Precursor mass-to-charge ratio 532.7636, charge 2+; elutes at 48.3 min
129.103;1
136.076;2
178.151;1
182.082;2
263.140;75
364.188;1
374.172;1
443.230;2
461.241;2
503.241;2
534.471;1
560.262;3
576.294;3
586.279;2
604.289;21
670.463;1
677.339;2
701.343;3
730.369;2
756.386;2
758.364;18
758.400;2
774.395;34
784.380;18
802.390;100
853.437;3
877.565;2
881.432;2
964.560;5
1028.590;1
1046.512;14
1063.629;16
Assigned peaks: 263.140 -> y2, 364.188 -> y3, 443.230 -> y4-H2O, 461.241 -> y4, 503.241 -> b5, 576.294 -> a6, 586.279 -> b6-H2O, 604.289 -> b6, 701.343 -> b7, 774.395 -> a8, 784.380 -> b8-H2O, 802.390 -> b8, 881.432 -> b9-H2O
Rank 1: SRMGATPTPF
ID confidence: 90%
Share of listed intensity explained: 77% | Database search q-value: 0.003 | Species: Homo sapiens | Neutral mass: 1063.513 Da | Order not shown by the fragments: S1-A5, P9-F10

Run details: organism=Homo sapiens. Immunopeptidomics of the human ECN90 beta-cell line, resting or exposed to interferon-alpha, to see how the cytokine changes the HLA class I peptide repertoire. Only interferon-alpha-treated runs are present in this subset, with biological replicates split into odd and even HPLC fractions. Conditions of this sample: strain: ECN90 beta-cell line; material: pancreatic beta cells; treatment: interferon-alpha; fraction: even HPLC fractions pool. No protease was added before measurement. The instrument was Q Exactive HF.